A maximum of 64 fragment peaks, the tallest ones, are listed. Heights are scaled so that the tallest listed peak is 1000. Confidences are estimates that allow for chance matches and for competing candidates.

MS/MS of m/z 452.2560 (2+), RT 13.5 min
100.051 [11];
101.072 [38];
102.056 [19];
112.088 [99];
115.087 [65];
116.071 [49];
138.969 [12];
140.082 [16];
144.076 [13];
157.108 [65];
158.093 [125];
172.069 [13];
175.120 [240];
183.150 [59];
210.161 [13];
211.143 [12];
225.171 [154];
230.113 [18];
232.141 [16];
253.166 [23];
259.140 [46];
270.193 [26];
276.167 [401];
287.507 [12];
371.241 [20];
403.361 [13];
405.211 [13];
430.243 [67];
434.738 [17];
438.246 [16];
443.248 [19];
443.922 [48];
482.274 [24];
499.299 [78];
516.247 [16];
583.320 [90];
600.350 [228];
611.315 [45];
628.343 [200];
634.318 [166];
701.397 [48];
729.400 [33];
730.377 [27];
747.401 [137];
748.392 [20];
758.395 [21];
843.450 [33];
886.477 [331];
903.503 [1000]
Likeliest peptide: RLTQETR [firm]
Elemental formula: C36H66N14O13 | Calculated monoisotopic mass: 902.4934 Da | Error: +4.5 ppm | Intensity explained: 72% | Cleavages seen: 6 of 6 | Protein: Oxaloacetate decarboxylase alpha chain (oadA, A0A0B7GW12) | Position in protein: 359-365 | Neutral mass: 902.497 Da | Residues whose order the peaks leave open: none
Fragment matches:
100.051 [11] = n/a;
101.072 [38] = Imm-Q;
102.056 [19] = Imm-E;
112.088 [99] = Imm-R-NH3;
115.087 [65] = n/a;
116.071 [49] = n/a;
138.969 [12] = n/a;
140.082 [16] = n/a;
144.076 [13] = n/a;
157.108 [65] = y1-H2O;
158.093 [125] = y1-NH3;
172.069 [13] = n/a;
175.120 [240] = y1;
183.150 [59] = n/a;
210.161 [13] = n/a;
211.143 [12] = n/a;
225.171 [154] = n/a;
230.113 [18] = n/a;
232.141 [16] = n/a;
253.166 [23] = b2-NH3;
259.140 [46] = y2-NH3;
270.193 [26] = b2;
276.167 [401] = y2;
287.507 [12] = n/a;
371.241 [20] = b3;
403.361 [13] = n/a;
405.211 [13] = y3;
430.243 [67] = n/a;
434.738 [17] = n/a;
438.246 [16] = n/a;
443.248 [19] = precursor-H2O++;
443.922 [48] = n/a;
482.274 [24] = b4-NH3;
499.299 [78] = b4;
516.247 [16] = y4-NH3;
583.320 [90] = n/a;
600.350 [228] = a5;
611.315 [45] = b5-NH3;
628.343 [200] = b5;
634.318 [166] = y5;
701.397 [48] = n/a;
729.400 [33] = n/a;
730.377 [27] = y6-NH3;
747.401 [137] = y6;
748.392 [20] = n/a;
758.395 [21] = n/a;
843.450 [33] = n/a;
886.477 [331] = n/a;
903.503 [1000] = precursor

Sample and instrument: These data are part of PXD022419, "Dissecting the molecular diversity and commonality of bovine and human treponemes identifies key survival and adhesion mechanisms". The proteins were cleaved with trypsin. The instrument was Q Exactive.